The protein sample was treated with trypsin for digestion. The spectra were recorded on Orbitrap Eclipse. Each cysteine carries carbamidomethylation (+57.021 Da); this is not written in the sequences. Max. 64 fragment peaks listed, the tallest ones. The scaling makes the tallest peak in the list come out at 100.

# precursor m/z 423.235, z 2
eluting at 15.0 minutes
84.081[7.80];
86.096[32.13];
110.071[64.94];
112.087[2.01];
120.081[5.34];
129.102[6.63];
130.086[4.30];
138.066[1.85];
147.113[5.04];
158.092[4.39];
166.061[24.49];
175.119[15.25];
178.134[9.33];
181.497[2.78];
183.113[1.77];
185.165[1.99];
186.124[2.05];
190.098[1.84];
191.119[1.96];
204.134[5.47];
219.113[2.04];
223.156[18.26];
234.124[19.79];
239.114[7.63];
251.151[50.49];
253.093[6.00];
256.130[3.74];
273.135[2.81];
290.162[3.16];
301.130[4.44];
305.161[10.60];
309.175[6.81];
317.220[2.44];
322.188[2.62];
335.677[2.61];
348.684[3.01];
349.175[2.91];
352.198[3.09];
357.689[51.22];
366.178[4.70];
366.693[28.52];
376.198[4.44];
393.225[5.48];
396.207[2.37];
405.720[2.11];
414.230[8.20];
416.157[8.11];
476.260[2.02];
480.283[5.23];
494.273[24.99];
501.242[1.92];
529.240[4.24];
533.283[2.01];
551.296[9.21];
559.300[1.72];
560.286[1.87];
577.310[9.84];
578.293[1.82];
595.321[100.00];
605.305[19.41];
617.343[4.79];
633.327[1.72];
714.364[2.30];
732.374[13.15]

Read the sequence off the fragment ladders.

Charge 2+ and m/z 423.235 put the neutral mass of the precursor at 844.455 Da.

From a start of water plus a proton (19.018), the y ions read from the C-terminal end:
y1 175.119: +156.101 = R
y2 322.188: +147.069 = F
y3 393.225: +71.037 = A
y4 494.273: +101.048 = T
y5 595.321: +101.048 = T
y6 732.374: +137.053 = H
Subtract the last y ion from the whole peptide (MH+): 113.09 = L/I

b ions, from the N-terminus, starting at a proton (1.007):
b2 251.151: +250.144 = possibly H + L/I
b3 352.198: +101.047 = T

Match: LHTTAFR, calculated mass 844.456 Da. The steps do not tell L from I, so the letters chosen there are not shown by the ladders.

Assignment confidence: 99%
Fragment annotation: 595.321 -> y5 | 110.071 -> immonium H | 357.689 -> y6-18^2 | 251.151 -> b2 | 86.096 -> immonium L/I | 366.693 -> y6^2 | 494.273 -> y4 | 223.156 -> a2 | 175.119 -> y1 | 732.374 -> y6 | 305.161 -> y2-17 | 577.310 -> y5-18 | 414.230 -> prec-18^2 | 239.114 -> internal HT | 393.225 -> y3 | 120.081 -> immonium F | 376.198 -> y3-17 | 158.092 -> y1-17 | 352.198 -> b3 | 322.188 -> y2 | 714.364 -> y6-18 | 219.113 -> internal AF | 476.260 -> y4-18 | 112.087 -> immonium R-17 | 191.119 -> internal AF-28 | 578.293 -> y5-17
Apparently also in the isolation window: IDHYLGK, charge 2, m/z 423.23; its peaks: 147.113 -> y1 | 204.134 -> y2 | 317.220 -> y3 | 366.178 -> b3 | 480.283 -> y4 | 529.240 -> b4 | 617.343 -> y5